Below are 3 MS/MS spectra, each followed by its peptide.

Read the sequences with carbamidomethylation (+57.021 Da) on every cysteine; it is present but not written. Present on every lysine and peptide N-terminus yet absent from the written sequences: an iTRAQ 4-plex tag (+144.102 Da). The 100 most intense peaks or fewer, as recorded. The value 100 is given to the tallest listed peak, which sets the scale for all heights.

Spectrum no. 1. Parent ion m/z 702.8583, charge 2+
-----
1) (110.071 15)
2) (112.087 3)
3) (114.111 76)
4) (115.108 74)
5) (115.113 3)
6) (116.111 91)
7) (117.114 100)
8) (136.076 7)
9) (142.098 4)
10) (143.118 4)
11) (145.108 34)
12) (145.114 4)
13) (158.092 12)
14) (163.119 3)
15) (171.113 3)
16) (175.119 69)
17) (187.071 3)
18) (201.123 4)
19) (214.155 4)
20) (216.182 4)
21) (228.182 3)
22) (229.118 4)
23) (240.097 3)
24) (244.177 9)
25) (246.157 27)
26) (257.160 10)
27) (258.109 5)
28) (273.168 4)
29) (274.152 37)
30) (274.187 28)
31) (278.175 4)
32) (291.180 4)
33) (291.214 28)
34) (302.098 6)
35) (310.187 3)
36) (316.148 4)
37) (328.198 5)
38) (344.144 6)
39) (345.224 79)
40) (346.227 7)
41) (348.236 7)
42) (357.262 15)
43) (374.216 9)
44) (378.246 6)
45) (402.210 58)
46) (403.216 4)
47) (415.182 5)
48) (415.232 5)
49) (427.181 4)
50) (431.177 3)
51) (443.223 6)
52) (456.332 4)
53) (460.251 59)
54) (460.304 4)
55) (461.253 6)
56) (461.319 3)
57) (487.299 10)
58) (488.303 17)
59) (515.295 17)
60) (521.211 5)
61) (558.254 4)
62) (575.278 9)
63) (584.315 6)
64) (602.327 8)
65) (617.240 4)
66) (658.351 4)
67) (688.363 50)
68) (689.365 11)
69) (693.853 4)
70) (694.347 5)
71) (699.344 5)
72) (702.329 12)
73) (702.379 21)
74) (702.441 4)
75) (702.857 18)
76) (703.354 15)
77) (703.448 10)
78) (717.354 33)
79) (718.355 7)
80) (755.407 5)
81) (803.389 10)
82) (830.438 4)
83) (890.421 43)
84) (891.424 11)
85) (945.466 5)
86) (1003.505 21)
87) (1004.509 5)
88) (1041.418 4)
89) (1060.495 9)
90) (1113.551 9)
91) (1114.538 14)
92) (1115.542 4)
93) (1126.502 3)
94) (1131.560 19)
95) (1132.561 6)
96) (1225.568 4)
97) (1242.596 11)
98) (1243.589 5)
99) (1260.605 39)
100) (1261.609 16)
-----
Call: EQISDIDDAVR (prob. 0.99)
Mass error: +0.4 ppm; Bond coverage: 10 of 10; Protein match: Activated RNA polymerase II transcriptional coactivator p15 (Sub1, P11031)
Annotated peaks:
175.119  y_1
274.187  y_2
345.224  y_3
460.251  y_4
575.278  y_5
688.363  y_6
803.389  y_7
890.421  y_8
1003.505  y_9
1131.560  y_10
274.152  b_1
402.210  b_2
515.295  b_3
602.327  b_4
717.354  b_5
830.438  b_6
945.466  b_7
1060.495  b_8
158.092  y_1-NH3
257.160  y_2-NH3
328.198  y_3-NH3
443.223  y_4-NH3
558.254  y_5-NH3
1113.551  y_10-H2O
1114.538  y_10-NH3
584.315  b_4-H2O
699.344  b_5-H2O
246.157  a_1
374.216  a_2
487.299  a_3
693.853  prec-H2O++
694.347  prec-NH3++
702.857  prec++
143.118  AV-CO internal
171.113  AV internal
187.071  DA internal
201.123  IS internal
229.118  DI internal
302.098  DDA internal
316.148  ISD internal
344.144  DID internal
415.182  IDDA internal
431.177  SDID internal
112.087  immonium R-NH3
145.108  whole tag
114.111  reporter
115.108  reporter
115.113  reporter
116.111  reporter
117.114  reporter
346.227  y_3 isotope
403.216  b_2 isotope
461.253  y_4 isotope
689.365  y_6 isotope
703.354  prec++ isotope
718.355  b_5 isotope
891.424  y_8 isotope
1004.509  y_9 isotope
1115.542  y_10-NH3 isotope
1132.561  y_10 isotope

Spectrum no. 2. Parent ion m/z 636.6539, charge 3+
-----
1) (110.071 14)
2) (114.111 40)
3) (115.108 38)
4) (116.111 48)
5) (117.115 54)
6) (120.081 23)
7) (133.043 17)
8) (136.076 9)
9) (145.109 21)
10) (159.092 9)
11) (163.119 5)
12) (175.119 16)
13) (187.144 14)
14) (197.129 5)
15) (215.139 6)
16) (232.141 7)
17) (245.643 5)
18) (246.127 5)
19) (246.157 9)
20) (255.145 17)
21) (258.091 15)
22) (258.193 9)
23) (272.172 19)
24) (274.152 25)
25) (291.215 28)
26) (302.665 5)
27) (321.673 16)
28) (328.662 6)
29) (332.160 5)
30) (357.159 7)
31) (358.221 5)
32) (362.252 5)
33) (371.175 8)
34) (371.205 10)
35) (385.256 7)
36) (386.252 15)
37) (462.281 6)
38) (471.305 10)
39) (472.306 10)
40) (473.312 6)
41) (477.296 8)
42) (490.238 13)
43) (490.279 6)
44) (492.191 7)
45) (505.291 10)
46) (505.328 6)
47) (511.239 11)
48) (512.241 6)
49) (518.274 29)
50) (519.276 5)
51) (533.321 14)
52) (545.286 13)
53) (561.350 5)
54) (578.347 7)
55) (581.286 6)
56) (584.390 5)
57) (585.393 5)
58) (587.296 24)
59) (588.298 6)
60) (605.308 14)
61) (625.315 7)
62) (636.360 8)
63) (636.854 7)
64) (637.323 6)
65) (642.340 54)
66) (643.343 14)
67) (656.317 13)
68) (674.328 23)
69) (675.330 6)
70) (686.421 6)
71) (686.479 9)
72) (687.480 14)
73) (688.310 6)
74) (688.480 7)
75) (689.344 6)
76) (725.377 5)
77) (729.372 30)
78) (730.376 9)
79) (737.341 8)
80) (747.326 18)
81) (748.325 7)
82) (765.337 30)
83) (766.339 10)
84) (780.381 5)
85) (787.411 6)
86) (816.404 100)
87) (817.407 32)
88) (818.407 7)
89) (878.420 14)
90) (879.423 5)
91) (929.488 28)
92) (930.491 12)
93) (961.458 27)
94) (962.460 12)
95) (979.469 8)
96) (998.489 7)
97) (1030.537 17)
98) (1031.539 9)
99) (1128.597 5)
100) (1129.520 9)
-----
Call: EPFSCLTISSPCLPR (prob. 0.99)
Mass error: -0.2 ppm; Bond coverage: 14 of 14; Protein match: Sperm head and tail associated protein (Nsun4, C4P6S0)
Annotated peaks:
175.119  y_1
272.172  y_2
385.256  y_3
545.286  y_4
642.340  y_5
321.673  y_5++
729.372  y_6
816.404  y_7
929.488  y_8
1030.537  y_9
274.152  b_1
371.205  b_2
518.274  b_3
605.308  b_4
765.337  b_5
878.420  b_6
979.469  b_7
255.145  y_2-NH3
625.315  y_5-NH3
587.296  b_4-H2O
747.326  b_5-H2O
961.458  b_7-H2O
246.157  a_1
490.279  a_3
737.341  a_5
187.144  LT-CO internal
197.129  LT-H2O internal
215.139  LT internal
258.091  PC internal
332.160  PFS internal
371.175  PCL internal
492.191  PFSC internal
120.081  immonium F
133.043  immonium C(cam)
145.109  whole tag
114.111  reporter
115.108  reporter
116.111  reporter
117.115  reporter
519.276  b_3 isotope
588.298  b_4-H2O isotope
643.343  y_5 isotope
730.376  y_6 isotope
748.325  b_5-H2O isotope
766.339  b_5 isotope
817.407  y_7 isotope
818.407  y_7 2nd isotope
879.423  b_6 isotope
930.491  y_8 isotope
962.460  b_7-H2O isotope
1031.539  y_9 isotope

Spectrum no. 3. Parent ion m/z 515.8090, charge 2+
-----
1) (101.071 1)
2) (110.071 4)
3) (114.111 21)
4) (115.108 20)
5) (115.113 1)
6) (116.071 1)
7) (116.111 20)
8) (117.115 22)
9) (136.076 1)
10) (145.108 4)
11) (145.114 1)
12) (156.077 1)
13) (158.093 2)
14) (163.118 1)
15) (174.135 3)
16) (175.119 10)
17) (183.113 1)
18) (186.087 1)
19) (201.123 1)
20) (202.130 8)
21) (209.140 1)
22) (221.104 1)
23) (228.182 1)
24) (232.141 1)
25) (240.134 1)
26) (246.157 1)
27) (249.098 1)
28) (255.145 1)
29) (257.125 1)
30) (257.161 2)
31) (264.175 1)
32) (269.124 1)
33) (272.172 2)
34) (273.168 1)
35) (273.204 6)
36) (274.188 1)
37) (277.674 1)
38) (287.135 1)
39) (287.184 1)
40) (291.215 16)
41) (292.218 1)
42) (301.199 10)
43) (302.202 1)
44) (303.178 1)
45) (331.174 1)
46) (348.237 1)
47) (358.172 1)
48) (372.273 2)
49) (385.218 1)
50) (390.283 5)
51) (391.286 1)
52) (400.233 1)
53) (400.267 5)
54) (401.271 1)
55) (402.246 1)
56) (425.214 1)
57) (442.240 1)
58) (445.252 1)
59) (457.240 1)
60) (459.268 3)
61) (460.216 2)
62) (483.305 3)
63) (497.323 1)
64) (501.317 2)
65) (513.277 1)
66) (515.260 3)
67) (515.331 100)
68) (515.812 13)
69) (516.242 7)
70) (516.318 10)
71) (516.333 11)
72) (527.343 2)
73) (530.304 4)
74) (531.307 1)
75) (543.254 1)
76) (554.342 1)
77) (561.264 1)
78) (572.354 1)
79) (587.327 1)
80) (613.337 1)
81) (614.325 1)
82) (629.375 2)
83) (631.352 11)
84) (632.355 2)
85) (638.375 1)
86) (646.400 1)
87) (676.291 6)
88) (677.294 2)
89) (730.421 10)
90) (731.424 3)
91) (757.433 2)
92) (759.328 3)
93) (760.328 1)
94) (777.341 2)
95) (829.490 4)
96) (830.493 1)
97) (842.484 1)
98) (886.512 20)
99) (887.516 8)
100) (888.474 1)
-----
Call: GVVTAGQVR (prob. 0.99)
Mass error: -1.8 ppm; Bond coverage: 8 of 8; Protein match: Nuclear pore membrane glycoprotein 210-like (Nup210l, Q9D2F7)
Annotated peaks:
175.119  y_1
274.188  y_2
402.246  y_3
459.268  y_4
530.304  y_5
631.352  y_6
730.421  y_7
829.490  y_8
202.130  b_1
301.199  b_2
400.267  b_3
501.317  b_4
572.354  b_5
629.375  b_6
757.433  b_7
158.093  y_1-NH3
257.161  y_2-NH3
385.218  y_3-NH3
442.240  y_4-NH3
513.277  y_5-NH3
613.337  y_6-H2O
614.325  y_6-NH3
483.305  b_4-H2O
554.342  b_5-H2O
174.135  a_1
273.204  a_2
372.273  a_3
515.812  prec++
183.113  VT-H2O internal
186.087  GQ internal
201.123  VT internal
257.125  AGQ internal
358.172  TAGQ internal
101.071  immonium Q
145.108  whole tag
114.111  reporter
115.108  reporter
115.113  reporter
116.111  reporter
117.115  reporter
302.202  b_2 isotope
401.271  b_3 isotope
516.318  prec++ isotope
531.307  y_5 isotope
632.355  y_6 isotope
731.424  y_7 isotope
830.493  y_8 isotope

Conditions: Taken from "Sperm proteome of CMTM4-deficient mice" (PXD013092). The sample was prepared from Mus musculus. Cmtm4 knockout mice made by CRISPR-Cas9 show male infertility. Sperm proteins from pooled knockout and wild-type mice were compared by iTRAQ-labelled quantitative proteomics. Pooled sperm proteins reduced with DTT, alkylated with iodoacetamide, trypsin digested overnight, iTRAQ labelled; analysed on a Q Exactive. Sample details: material: sperm; itraq mix: Cmtm4 knockout and wild type. enzyme=trypsin. Spectra from Q Exactive.